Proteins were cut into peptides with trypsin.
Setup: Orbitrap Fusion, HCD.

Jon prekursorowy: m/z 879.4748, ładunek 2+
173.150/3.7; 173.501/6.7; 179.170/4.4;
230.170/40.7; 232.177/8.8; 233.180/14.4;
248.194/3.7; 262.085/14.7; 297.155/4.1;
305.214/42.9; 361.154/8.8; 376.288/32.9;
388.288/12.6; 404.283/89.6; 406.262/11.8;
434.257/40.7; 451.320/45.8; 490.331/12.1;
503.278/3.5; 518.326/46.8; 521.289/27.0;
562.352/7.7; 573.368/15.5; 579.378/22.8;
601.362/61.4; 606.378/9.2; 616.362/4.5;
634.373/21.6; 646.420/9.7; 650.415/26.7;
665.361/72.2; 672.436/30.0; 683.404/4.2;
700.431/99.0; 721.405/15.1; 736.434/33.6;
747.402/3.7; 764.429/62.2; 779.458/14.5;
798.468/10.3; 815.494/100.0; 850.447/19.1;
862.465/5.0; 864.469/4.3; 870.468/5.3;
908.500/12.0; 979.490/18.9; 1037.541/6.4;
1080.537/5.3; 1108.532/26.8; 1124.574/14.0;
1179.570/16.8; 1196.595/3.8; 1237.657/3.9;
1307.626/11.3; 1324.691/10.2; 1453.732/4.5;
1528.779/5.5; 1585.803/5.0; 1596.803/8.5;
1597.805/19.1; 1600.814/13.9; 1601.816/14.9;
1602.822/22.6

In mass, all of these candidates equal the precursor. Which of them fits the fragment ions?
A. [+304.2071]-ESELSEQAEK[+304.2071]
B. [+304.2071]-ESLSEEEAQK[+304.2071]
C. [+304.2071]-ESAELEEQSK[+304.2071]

Selected: B, [+304.2071]-ESLSEEEAQK[+304.2071].

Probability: 99%
Explained peaks:
mz,ion
451.320,y1
305.214,whole tag
434.257,b1
521.289,b2
1108.532,b7
650.415,y3
579.378,y2
634.373,b3
850.447,b5
979.490,b6
1179.570,b8
721.405,b4
779.458,y4
1124.574,y7
908.500,y5
406.262,a1
1307.626,b9
1324.691,y9
606.378,a3
562.352,y2-NH3
1037.541,y6
870.468,precursor-H2O^2+
1080.537,a7
616.362,b3-H2O
1237.657,y8
503.278,b2-H2O